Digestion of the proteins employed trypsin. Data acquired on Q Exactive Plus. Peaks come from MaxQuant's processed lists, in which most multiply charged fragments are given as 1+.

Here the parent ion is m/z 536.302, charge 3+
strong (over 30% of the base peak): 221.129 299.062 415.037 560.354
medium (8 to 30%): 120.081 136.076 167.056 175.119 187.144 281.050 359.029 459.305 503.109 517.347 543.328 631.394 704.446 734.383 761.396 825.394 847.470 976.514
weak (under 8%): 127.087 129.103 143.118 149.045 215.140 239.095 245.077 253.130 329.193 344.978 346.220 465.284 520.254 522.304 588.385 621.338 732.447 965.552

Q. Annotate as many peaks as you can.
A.
175.119  y1
187.144  a2
215.140  b2
329.193  y2-NH3
346.220  y2
459.305  y3
465.284  b4
522.304  b5
543.328  y4-NH3
560.354  y4
631.394  y5
704.446  a7
732.447  b7
847.470  b8
976.514  b9

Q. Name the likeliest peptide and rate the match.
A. {"LTLHGPLDEATLK[+43.0058]R": "90%"}

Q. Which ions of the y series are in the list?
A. y1, y2, y3, y4 and y5.

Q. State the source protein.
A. Erythronate-4-phosphate dehydrogenase (pdxB, A0A7H8UEI9), residues 298 to 311.

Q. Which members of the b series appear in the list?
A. b2, b4, b5, b7, b8 and b9.

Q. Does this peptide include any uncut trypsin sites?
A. None.